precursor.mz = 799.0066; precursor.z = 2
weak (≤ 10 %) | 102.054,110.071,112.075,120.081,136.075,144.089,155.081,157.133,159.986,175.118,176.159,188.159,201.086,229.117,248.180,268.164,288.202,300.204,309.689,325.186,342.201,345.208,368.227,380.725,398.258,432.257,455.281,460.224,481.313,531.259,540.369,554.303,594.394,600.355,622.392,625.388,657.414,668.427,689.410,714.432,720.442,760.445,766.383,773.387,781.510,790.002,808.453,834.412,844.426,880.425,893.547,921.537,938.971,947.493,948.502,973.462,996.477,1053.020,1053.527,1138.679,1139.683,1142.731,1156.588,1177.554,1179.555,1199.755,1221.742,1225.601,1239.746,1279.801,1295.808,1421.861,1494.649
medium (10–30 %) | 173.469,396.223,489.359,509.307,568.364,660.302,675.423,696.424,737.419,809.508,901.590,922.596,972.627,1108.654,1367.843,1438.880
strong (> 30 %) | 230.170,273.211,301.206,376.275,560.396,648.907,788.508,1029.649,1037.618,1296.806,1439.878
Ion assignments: y1 +K[TMT6plex] at 376.275, y2 +L at 489.359, y3 +A at 560.396, y4 +D at 675.423, y5 +I at 788.508, y6 +I at 901.590, y7 +A at 972.627, y8 +G at 1029.649, y9 +L at 1142.731, y10 +G at 1199.755, y11 +P at 1296.806, y11^2 at 648.907, b1 +[TMT6plex]-A at 301.206, b2 +P at 398.258, b3 +G at 455.281, b4 +L at 568.364, b5 +G at 625.388, b6 +A at 696.424, b7 +I at 809.508, b8 +I at 922.596, b9 +D at 1037.618, b10 +A at 1108.654, b11 +L at 1221.742, y4-18 at 657.414, a1 at 273.211, a4 at 540.369, a6 at 668.427, a7 at 781.510, parent-18^2 at 790.002, internal-PG at 155.081, internal-ID at 229.117, internal-PGL at 268.164, internal-PGLG at 325.186, internal-IID at 342.201, internal-PGLGA at 396.223, internal-PGLGAI at 509.307, intact tag at 230.170
Sequences that fit:
- [TMT6plex]-APGLGAIIDALK[TMT6plex] | almost certain
Modifications: a TMT 6/10/11-plex tag on the N-terminus and a TMT 6/10/11-plex tag on K12
Molecular formula: C68[13C]8H131N15[15N]2O19
Precursor mass error: -1.9 ppm
Backbone bonds with an ion: 11 of 11
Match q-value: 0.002
Source protein: Plasma membrane ATPase (CTHT_0008510, G0S027)
Species: Chaetomium thermophilum
Precursor neutral mass: 1595.999 Da
Specificity: one end was not made by the enzyme

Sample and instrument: The sample material stems from Thermochaetoides thermophila. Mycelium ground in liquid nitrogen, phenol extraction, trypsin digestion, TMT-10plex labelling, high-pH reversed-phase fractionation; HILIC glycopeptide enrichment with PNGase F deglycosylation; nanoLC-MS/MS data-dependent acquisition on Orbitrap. Cleaved with trypsin. MS instrument: Q Exactive Plus | fragmentation: HCD.